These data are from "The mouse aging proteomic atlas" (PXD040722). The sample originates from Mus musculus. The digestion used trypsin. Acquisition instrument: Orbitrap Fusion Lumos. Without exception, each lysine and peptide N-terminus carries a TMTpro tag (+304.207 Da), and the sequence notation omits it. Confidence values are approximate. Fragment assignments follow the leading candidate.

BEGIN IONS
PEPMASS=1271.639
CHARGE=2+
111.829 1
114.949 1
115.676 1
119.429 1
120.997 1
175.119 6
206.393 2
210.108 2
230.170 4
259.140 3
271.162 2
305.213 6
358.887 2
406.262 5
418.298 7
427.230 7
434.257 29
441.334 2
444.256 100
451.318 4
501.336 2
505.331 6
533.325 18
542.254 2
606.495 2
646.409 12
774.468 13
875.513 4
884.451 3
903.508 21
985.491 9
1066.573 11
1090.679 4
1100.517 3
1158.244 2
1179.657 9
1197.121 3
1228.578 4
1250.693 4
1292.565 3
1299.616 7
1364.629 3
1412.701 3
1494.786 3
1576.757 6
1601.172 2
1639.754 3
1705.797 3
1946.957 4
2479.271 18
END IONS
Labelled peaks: 175.119 = y1; 259.140 = y2-NH3; 305.213 = whole tag; 406.262 = a1; 427.230 = y4-NH3; 434.257 = b1; 444.256 = y4; 505.331 = a2; 533.325 = b2; 542.254 = y5-NH3; 646.409 = b3; 774.468 = b4; 875.513 = a5; 884.451 = y8-CH4SO; 903.508 = b5; 985.491 = y9-CH4SO; 1066.573 = b6; 1100.517 = y10-CH4SO; 1179.657 = b7; 1228.578 = y12-CH4SO; 1250.693 = b8; 1299.616 = y13-CH4SO; 1412.701 = y14-CH4SO; 1639.754 = y15
Possible identities:
1) EVLQEYIAGADTIM(ox)EDPATR (0.99)
Intensity explained: 76%
Bonds covered: 10 of 19
Protein: B-TFIID TATA-box binding protein associated factor 1 (Btaf1, E9QAE3)
Location: 650-669
Taxon: Mus musculus
Observed mass: 2541.263 Da
Order not fixed by the main ion series: G9-D16, P17-T19